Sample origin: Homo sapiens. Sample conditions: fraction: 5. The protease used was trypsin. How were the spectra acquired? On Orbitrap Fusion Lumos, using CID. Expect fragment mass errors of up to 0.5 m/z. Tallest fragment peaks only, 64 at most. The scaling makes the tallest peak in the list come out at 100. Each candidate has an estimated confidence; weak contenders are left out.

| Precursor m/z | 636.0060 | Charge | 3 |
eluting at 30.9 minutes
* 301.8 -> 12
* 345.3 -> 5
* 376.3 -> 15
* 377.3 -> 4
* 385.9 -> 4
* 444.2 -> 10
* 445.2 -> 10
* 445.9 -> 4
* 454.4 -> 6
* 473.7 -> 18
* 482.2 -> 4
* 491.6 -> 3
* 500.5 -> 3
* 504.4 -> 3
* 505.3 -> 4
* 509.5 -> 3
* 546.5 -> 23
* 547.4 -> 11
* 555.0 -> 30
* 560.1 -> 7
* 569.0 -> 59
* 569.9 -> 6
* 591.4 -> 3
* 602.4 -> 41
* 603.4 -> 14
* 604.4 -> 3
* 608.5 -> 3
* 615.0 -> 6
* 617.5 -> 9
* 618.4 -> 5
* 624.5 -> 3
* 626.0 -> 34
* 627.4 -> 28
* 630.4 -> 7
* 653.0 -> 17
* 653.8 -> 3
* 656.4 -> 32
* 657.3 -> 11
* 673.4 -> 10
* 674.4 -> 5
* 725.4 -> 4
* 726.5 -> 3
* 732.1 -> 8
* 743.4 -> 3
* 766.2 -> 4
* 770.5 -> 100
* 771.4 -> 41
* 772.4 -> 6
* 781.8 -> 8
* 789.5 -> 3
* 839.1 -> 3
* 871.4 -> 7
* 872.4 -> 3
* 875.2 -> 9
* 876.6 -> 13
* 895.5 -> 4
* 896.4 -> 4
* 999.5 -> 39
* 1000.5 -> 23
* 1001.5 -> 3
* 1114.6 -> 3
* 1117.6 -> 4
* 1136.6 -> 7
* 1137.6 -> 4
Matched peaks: {"y1": 376.3, "y2": 505.3, "y3": 602.4, "y3²⁺": 301.8, "y4": 673.4, "y5": 770.5, "y5²⁺": 385.9, "y6²⁺": 454.4, "y9²⁺": 626.0, "y11²⁺": 732.1, "b1": 345.3, "b2": 444.2, "b4": 656.4, "b5": 743.4, "b6": 871.4, "b7": 999.5, "b8": 1136.6, "b8²⁺": 569.0, "b9²⁺": 617.5, "b10²⁺": 653.0, "b5-H2O": 725.4, "y1 M+1": 377.3, "y3 M+1": 603.4, "b4 M+1": 657.3, "y4 M+1": 674.4, "y5 M+1": 771.4, "b6 M+1": 872.4, "b7 M+1": 1000.5, "b8 M+1": 1137.6}
Peptide: (+229.16)-DVPDSQQHPAPEK(+229.16)
Match confidence: near certain, 99%
Also possible: -
Calculated mass: 1904.9998 Da
Explained intensity: 67%
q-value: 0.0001
From protein: Bromodomain-containing protein 4 (BRD4, O60885)
Taxon: Homo sapiens
Measured neutral mass: 1904.996 Da
Order not fixed by the main ion series: P3-D4